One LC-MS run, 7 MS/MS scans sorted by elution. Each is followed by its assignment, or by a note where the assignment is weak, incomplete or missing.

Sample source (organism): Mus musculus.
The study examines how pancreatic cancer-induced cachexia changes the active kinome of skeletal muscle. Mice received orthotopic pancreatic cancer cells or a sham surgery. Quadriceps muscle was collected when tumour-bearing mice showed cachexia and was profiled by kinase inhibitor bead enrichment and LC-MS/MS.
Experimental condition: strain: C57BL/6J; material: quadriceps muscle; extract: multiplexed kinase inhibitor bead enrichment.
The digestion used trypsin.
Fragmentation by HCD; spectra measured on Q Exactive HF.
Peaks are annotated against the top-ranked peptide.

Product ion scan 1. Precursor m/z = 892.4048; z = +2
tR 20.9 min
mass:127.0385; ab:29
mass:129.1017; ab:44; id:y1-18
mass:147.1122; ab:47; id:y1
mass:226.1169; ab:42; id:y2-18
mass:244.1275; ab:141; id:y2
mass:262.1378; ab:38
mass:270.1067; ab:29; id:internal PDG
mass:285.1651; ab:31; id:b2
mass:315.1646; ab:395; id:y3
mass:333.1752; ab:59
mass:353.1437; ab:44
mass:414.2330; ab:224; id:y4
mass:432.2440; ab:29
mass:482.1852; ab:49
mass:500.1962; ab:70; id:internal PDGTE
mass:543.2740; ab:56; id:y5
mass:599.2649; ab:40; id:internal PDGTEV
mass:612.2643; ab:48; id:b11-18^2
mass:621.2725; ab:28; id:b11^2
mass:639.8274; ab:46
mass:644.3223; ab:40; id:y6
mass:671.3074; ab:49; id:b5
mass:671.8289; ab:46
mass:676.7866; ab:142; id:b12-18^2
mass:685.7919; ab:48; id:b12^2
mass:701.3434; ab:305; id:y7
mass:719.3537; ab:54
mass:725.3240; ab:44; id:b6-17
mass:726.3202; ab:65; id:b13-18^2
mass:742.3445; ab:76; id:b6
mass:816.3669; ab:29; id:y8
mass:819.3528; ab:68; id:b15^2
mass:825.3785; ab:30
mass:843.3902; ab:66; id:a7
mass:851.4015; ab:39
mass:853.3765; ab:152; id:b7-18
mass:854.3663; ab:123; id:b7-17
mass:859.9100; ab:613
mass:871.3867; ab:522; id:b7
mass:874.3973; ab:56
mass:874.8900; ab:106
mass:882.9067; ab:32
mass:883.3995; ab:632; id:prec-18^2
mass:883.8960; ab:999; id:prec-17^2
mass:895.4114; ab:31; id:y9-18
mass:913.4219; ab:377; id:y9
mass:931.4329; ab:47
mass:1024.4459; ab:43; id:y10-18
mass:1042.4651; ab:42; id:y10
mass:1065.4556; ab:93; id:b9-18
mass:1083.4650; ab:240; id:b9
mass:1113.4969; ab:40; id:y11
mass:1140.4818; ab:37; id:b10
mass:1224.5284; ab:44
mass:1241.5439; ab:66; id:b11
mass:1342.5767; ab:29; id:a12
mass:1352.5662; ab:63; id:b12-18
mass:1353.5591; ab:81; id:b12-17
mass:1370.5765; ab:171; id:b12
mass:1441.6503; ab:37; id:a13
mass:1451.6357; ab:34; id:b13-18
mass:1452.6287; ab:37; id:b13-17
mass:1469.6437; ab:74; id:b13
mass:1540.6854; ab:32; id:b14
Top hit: QREEQAEPDGTEVAD[Dehydrated]K
Assignment confidence: fairly high, 90%
Runners-up: -
Mods: dehydration on D15 | Share of listed intensity explained: 82% | Backbone bonds with an ion: 12 of 15

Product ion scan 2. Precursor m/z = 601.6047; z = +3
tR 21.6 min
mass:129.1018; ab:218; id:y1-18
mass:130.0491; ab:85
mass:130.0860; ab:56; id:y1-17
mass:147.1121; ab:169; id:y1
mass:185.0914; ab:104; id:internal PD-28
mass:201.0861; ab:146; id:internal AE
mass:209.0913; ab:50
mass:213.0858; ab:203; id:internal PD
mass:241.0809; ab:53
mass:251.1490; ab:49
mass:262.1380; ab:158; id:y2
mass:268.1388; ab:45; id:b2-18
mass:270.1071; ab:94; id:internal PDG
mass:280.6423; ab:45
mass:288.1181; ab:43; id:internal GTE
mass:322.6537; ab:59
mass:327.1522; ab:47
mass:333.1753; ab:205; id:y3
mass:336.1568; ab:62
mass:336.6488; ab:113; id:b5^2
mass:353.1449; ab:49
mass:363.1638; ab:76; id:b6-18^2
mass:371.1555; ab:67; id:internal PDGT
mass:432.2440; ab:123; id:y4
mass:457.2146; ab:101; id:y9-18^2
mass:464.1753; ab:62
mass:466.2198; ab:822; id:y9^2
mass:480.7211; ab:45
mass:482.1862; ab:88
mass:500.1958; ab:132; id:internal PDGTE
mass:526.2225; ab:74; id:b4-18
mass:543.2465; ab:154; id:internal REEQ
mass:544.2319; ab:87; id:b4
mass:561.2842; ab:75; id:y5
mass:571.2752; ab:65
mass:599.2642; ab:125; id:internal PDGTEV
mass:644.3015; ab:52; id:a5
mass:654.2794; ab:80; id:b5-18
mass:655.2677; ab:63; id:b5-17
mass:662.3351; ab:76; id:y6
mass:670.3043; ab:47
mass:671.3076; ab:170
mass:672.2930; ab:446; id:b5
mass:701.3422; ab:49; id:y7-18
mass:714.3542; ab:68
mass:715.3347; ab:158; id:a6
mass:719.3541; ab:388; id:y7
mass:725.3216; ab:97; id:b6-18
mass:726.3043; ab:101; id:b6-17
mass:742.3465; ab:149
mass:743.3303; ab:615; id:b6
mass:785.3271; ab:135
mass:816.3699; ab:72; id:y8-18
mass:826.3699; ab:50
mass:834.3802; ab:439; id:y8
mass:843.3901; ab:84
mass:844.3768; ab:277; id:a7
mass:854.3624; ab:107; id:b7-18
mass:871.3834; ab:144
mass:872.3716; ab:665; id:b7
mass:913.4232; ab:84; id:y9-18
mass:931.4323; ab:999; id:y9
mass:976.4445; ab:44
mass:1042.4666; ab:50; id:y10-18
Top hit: Q[Deamidated]REEQAEPDGTEVADK
Assignment confidence: low, 50%
Runners-up: QREEQ[Deamidated]AEPDGTEVADK (low, 45%)
These differ only in where the modification sits.

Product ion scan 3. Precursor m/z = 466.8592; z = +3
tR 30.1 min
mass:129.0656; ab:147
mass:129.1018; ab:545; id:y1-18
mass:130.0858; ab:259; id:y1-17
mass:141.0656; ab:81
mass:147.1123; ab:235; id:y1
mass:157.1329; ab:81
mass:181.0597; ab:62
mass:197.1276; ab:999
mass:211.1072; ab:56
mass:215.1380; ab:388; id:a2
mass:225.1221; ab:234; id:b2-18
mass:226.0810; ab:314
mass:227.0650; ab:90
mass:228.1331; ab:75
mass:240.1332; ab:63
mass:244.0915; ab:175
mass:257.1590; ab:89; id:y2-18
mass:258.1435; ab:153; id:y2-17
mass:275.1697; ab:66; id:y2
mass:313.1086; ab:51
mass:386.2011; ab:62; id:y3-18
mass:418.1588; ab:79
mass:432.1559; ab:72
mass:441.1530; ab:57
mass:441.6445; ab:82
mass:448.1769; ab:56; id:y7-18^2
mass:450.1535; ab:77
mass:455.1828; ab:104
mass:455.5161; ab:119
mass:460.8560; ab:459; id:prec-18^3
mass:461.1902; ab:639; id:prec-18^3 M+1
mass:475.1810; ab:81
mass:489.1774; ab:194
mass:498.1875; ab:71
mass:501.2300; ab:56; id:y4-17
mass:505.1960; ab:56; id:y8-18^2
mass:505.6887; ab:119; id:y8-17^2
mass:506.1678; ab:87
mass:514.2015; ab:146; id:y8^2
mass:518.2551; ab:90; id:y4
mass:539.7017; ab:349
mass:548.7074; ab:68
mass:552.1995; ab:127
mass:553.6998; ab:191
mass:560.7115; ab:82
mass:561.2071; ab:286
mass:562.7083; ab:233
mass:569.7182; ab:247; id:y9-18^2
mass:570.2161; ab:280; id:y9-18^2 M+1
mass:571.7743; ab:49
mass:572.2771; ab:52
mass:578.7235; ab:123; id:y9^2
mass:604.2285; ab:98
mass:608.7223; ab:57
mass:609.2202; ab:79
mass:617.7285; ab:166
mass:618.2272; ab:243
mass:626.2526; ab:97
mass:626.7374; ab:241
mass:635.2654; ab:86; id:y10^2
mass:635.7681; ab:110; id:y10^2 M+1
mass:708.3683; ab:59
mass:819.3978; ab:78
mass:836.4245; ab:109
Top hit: ELENEVENEQK and a calcium ion in place of two protons (+37.947 Da), position not fixed by the fragments
Assignment confidence: fairly high, 90%
Runners-up: -

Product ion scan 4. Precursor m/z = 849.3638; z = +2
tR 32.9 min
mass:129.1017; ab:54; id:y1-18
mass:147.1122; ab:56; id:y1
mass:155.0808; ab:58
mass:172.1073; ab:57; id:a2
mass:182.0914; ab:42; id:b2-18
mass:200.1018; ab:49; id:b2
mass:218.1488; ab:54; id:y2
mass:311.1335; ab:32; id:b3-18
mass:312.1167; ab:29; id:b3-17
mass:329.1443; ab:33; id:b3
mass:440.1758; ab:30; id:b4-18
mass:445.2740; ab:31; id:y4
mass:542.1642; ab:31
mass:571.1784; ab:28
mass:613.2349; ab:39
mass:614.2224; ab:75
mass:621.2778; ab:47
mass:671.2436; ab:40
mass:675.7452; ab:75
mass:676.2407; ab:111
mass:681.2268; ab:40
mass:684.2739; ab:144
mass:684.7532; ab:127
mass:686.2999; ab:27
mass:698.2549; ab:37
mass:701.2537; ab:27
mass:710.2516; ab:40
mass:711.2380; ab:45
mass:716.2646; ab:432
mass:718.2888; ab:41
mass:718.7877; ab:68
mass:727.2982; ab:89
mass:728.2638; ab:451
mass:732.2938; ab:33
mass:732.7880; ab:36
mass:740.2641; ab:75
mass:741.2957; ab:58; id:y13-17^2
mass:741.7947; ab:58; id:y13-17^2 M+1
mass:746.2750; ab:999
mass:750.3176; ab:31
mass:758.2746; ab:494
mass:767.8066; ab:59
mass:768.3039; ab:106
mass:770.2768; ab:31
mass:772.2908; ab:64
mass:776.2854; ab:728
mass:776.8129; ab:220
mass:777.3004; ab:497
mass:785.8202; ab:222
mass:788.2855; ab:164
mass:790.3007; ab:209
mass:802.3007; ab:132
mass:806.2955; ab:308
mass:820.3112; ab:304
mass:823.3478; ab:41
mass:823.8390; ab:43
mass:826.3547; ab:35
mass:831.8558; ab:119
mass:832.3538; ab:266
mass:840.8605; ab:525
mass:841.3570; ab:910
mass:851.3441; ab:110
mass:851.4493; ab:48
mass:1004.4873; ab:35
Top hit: QAEEAEEQSNVNLAK + a calcium ion in place of two protons (+37.947 Da) (site open)
Assignment confidence: very low, 25%
Runners-up: -

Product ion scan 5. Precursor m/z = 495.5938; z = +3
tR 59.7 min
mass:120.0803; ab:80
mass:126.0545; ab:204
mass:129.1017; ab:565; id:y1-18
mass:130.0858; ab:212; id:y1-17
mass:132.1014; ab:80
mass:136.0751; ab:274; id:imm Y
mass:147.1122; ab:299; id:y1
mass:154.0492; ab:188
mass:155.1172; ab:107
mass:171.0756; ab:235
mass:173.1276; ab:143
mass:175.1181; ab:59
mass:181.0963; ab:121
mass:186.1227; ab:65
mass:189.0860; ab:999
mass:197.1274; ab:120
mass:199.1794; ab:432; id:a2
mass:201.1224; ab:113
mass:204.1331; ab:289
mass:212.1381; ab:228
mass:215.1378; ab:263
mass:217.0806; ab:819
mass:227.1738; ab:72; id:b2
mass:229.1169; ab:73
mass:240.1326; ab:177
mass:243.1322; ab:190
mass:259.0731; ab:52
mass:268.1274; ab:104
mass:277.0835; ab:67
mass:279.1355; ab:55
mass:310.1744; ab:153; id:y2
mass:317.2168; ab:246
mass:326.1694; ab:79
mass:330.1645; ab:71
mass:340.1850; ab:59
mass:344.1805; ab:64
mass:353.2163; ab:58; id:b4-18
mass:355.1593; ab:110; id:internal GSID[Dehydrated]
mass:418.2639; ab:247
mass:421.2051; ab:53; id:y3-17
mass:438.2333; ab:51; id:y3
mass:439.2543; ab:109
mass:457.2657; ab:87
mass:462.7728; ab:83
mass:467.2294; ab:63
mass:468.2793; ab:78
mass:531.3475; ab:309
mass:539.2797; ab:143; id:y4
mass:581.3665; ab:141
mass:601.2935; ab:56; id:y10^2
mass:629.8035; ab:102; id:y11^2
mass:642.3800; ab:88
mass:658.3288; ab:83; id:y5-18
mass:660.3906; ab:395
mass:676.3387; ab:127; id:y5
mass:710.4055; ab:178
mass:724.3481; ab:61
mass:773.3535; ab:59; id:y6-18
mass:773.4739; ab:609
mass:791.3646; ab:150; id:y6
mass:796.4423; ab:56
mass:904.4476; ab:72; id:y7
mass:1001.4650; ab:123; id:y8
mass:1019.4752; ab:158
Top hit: LLGSID[Dehydrated]IDHTQYK
Assignment confidence: low, 50%
Runners-up: LLGS[Dehydrated]IDIDHTQYK (low, 40%)
These differ only in where the modification sits.

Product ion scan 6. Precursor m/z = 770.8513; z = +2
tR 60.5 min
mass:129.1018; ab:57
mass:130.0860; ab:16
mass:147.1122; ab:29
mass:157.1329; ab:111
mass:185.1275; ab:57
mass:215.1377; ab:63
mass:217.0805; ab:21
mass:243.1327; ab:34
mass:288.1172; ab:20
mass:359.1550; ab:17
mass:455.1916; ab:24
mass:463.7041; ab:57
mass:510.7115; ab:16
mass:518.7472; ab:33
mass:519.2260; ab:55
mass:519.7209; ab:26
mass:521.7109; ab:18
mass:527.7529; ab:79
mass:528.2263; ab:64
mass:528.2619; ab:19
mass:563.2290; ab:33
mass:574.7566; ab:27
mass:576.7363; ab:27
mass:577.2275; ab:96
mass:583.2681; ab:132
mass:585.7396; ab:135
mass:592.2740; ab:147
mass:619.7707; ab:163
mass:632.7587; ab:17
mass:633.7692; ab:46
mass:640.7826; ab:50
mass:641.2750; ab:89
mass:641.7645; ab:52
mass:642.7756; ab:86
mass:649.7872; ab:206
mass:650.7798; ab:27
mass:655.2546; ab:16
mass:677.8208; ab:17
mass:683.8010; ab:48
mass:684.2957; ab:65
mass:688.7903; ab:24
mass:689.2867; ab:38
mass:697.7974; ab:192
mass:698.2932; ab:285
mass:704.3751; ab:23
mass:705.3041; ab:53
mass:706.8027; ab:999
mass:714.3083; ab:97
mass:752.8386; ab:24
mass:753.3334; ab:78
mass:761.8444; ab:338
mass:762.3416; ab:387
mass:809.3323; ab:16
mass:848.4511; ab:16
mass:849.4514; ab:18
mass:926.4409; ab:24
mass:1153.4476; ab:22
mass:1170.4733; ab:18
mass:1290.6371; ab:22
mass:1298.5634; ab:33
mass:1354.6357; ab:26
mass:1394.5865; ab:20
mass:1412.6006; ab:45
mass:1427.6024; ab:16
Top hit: unknown

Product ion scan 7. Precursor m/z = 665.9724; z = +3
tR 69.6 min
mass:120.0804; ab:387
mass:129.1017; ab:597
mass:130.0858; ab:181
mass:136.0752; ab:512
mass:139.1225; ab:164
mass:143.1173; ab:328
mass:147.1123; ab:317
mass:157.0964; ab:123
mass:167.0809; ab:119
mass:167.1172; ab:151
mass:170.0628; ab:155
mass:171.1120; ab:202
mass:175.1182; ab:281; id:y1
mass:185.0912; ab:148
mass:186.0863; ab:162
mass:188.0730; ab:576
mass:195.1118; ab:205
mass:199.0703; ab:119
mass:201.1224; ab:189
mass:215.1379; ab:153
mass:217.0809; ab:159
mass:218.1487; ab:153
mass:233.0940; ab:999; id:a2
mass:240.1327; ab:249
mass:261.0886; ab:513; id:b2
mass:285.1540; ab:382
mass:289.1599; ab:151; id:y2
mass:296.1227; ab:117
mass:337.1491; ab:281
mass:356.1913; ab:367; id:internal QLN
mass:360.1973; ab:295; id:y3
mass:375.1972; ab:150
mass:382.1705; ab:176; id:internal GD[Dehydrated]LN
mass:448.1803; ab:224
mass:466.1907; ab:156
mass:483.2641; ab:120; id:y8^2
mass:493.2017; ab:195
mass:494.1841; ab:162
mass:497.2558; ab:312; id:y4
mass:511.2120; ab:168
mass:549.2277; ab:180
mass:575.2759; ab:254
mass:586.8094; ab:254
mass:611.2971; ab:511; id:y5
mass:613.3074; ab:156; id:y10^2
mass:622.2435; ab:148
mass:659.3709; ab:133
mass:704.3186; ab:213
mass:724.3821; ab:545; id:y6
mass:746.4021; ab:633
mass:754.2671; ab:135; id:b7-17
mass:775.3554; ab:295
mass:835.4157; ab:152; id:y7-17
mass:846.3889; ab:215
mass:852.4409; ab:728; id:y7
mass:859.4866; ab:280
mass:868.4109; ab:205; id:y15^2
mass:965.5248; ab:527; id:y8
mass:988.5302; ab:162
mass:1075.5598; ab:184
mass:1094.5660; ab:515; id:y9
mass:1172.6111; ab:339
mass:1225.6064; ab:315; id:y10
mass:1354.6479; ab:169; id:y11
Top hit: MEGD[Dehydrated]LNEMEIQLNHANR
Assignment confidence: medium, 80%
Runners-up: -